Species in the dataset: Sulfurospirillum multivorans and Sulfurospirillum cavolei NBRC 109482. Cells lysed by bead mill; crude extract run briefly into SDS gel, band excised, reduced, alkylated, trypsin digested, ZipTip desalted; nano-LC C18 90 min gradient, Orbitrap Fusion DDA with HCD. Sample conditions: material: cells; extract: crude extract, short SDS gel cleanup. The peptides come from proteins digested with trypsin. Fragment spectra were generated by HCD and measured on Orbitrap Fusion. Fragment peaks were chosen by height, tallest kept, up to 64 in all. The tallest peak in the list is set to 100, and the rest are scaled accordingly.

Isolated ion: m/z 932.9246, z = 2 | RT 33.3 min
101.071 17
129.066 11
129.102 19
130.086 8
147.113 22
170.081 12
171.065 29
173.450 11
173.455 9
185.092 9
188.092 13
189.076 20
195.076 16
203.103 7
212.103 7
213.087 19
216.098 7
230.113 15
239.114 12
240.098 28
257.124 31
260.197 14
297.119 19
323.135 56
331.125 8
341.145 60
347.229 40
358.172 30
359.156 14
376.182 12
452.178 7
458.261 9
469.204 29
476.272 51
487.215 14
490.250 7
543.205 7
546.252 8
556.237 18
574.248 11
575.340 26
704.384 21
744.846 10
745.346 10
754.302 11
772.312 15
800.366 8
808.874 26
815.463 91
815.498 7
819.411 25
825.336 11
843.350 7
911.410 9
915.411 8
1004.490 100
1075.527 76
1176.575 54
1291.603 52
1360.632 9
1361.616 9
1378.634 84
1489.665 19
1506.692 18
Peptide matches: {"ETQQSDTAANDEVESLK": "99%"}
Modified residues: none
Molecular formula: C74H121N21O35
Monoisotopic mass: 1863.8334 Da
Error: +0.7 ppm
Share of listed intensity explained: 71%
Backbone bonds with an ion: 13 of 16
Source protein: Membrane protein (SMUL_1253, A0AA86ALM7)
Precursor neutral mass: 1863.835 Da
Stretches of unproven order: E1-Q3, A9-N10
Interpreted peaks: 147.113 is y1 +K; 260.197 is y2 +L; 347.229 is y3 +S; 476.272 is y4 +E; 575.340 is y5 +V; 704.384 is y6 +E; 819.411 is y7 +D; 1004.490 is y9 +AN; 1075.527 is y10 +A; 1176.575 is y11 +T; 1291.603 is y12 +D; 1378.634 is y13 +S; 1506.692 is y14 +Q; 359.156 is b3 +ETQ; 487.215 is b4 +Q; 574.248 is b5 +S; 129.102 is y1-H2O; 130.086 is y1-NH3; 458.261 is y4-H2O; 1360.632 is y13-H2O; 1361.616 is y13-NH3; 1489.665 is y14-NH3; 744.846 is y14-H2O++; 808.874 is y15-H2O++; 213.087 is b2-H2O; 341.145 is b3-H2O; 469.204 is b4-H2O; 556.237 is b5-H2O; 772.312 is b7-H2O; 843.350 is b8-H2O; 203.103 is a2; 546.252 is a5; 212.103 is int(TQ-H2O); 216.098 is int(QS); 230.113 is int(TQ); 257.124 is int(QQ); 331.125 is int(QSD); 358.172 is int(TQQ); 101.071 is immonium Q; 745.346 is y14-H2O++ isotope